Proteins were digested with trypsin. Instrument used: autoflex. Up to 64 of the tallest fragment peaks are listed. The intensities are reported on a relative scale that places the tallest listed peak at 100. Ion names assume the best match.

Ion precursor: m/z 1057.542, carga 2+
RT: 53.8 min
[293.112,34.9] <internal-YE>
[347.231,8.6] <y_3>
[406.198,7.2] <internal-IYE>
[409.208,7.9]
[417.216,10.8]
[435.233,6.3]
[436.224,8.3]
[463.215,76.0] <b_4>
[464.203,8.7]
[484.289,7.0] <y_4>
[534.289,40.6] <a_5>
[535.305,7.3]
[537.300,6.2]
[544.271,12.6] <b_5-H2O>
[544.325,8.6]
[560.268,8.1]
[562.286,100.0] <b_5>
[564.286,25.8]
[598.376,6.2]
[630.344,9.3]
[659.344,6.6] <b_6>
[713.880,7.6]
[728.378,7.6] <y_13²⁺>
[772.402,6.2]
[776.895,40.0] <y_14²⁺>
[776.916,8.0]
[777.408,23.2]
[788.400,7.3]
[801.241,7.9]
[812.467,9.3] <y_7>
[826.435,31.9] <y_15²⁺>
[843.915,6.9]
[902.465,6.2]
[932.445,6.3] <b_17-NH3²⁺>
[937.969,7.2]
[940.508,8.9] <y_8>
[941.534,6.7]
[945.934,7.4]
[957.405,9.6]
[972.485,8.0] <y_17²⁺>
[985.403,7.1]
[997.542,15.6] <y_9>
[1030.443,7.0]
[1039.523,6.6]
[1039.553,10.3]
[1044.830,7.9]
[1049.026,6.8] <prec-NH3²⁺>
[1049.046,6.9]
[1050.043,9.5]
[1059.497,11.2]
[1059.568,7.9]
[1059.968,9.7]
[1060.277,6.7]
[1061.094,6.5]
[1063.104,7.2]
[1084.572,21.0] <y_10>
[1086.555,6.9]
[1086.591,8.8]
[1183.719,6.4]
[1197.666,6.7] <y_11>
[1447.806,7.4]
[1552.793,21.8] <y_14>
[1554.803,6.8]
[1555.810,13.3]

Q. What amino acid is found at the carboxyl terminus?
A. Lysine, K.

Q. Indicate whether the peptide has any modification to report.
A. No, none to report.

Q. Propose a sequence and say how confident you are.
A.
1. GIYEVPEELSGQTNIHLSK (very high)

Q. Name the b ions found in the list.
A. b4, b5 and b6.

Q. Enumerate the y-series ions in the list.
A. y3, y4, y7, y8, y9, y10, y11, y13, y14, y15 and y17.

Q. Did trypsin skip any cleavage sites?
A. Zero missed sites.